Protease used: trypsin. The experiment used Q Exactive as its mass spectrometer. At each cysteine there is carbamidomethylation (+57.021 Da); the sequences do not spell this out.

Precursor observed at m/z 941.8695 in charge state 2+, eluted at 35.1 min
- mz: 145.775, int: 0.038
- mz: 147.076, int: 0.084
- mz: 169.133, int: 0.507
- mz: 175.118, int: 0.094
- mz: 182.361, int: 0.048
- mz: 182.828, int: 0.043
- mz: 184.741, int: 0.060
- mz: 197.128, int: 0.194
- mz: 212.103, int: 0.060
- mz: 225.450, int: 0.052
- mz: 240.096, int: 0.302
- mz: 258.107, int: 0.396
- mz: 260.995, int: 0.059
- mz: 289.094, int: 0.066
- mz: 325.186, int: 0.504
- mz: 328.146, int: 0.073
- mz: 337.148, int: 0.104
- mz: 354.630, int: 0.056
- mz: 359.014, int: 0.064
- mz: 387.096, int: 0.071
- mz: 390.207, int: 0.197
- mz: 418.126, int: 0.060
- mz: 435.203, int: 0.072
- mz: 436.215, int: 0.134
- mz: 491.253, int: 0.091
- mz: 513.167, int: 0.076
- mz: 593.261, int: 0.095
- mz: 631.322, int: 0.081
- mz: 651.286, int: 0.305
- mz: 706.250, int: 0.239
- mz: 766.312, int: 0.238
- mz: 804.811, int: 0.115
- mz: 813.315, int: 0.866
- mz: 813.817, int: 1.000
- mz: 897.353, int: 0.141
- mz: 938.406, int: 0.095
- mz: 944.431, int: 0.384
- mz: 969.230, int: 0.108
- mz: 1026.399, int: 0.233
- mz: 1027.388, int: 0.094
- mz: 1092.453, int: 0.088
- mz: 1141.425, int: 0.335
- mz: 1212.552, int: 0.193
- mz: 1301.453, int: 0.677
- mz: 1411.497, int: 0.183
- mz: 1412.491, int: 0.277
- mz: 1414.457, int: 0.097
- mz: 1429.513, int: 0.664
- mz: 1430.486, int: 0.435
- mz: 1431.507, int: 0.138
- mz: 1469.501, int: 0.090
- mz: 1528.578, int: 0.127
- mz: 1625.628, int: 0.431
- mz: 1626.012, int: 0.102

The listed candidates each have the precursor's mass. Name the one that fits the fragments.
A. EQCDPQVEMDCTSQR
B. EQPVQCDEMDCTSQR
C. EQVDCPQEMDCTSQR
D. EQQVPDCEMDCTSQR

EQPVQCDEMDCTSQR (B). The number of matched b and y ions is 10 for A, 14 for B, 10 for C and 11 for D.

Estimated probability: 99%
Fragment ions: [(813.817, "y13^2+i"), (813.315, "y13^2"), (1301.453, "y10"), (1429.513, "y11"), (169.133, "internal PV-CO"), (325.186, "internal QPV"), (1625.628, "y13"), (258.107, "b2"), (1141.425, "y9"), (651.286, "y5"), (240.096, "b2-H2O"), (1412.491, "y11-NH3"), (706.250, "y11-H2O^2"), (766.312, "y6"), (1026.399, "y8"), (390.207, "y3"), (197.128, "internal PV"), (1411.497, "y11-H2O"), (897.353, "y7"), (436.215, "b4-H2O"), (1528.578, "y12"), (804.811, "y13-NH3^2"), (337.148, "b3-H2O"), (175.118, "y1"), (491.253, "y4"), (289.094, "internal QC")]